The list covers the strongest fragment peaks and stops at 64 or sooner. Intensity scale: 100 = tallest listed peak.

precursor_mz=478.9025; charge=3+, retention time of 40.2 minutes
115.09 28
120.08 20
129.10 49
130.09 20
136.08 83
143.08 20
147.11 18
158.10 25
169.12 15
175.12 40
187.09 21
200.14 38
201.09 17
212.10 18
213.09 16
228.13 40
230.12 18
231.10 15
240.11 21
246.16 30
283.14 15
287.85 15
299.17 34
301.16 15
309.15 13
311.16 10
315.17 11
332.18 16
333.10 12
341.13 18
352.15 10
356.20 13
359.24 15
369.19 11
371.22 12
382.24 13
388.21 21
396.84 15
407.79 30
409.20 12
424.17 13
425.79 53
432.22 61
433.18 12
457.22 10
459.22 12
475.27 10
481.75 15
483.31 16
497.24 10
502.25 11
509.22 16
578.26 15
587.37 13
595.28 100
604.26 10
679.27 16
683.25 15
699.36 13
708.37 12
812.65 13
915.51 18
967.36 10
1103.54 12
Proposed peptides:
- NLAAAGNDIYGEAR	90%
Modified residues: none
Elemental formula: C60H95N19O22
Intensity explained: 31%
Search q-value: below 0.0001
Source protein: SAM-dependent methyltransferases (Cgl1454, Q8NQI0)
Species: Corynebacterium glutamicum
Precursor neutral mass: 1433.686 Da
Order not shown by the fragments: N1-L2, A4-D8, G11-E12, A13-R14
Peak annotations: immonium Y at 136.08; a2 at 200.14; b2 at 228.13; y2 at 246.16; b3 at 299.17; y4 at 432.22; y5-NH3 at 578.26; y5 at 595.28; y6 at 708.37

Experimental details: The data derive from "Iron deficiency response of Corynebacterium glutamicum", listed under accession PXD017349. The material is from Corynebacterium glutamicum ATCC 13032. Recorded for this sample: strain: ATCC 13032; genotype: wild type; material: cells; medium: glucose minimal medium; time: late exponential phase; treatment: regular iron; dose: 36 µM iron. The digestion used trypsin. Source instrument: TripleTOF 6600.